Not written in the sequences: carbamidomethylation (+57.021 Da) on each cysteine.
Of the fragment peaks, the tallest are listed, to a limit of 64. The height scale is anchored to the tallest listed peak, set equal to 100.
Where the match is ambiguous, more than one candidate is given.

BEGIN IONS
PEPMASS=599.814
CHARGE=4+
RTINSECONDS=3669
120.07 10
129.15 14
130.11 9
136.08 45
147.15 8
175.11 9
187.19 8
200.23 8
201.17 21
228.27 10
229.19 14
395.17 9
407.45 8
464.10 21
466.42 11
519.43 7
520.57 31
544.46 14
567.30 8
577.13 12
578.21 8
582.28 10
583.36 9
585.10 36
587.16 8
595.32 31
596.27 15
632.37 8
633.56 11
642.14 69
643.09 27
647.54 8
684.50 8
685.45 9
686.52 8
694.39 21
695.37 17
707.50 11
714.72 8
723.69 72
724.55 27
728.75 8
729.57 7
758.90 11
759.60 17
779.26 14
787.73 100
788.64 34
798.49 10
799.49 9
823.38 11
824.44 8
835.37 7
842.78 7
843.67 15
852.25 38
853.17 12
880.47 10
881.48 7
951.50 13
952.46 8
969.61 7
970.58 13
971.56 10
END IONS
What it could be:
1) EHQAEVEGAYNELLQLAAVRR 99%
Mods: none | Chemical formula: C103H166N32O34 | Monoisotopic mass: 2395.2244 Da | Bond coverage: 14 of 20 | Residues the ladder does not order: E1-Q3, L16-R20
What each peak is: y1 at 175.11, y6 at 685.45, y7^2+ at 407.45, y8^2+ at 464.10, y9^2+ at 520.57, y10^2+ at 585.10, y11^2+ at 642.14, y12^2+ at 723.69, y13^2+ at 758.90, y14^2+ at 787.73, y15^2+ at 852.25, b3 at 395.17, b4 at 466.42, b5 at 595.32, b6 at 694.39, b7 at 823.38, b8 at 880.47, b9 at 951.50, a5 at 567.30, imm Y at 136.08, b5 iso1 at 596.27, b8 iso1 at 881.48, b9 iso1 at 952.46

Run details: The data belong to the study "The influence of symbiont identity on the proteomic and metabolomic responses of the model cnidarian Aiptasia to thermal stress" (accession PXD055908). Species: Exaiptasia diaphana. Host fraction separated from symbionts by centrifugation, freeze-dried; proteins from metabolite-extraction pellet by filter-aided prep (SDC, reduction, alkylation, trypsin), C18 desalting; nanoLC C18 gradient, Orbitrap Fusion Lumos DDA top-20 HCD, ion-trap MS2. The sample: material: host tissue fraction (symbionts removed). Peptides were produced with trypsin as the protease. Instrument: Orbitrap Fusion Lumos (fragmentation by HCD). The fragment scans are low resolution (about ±0.5 m/z).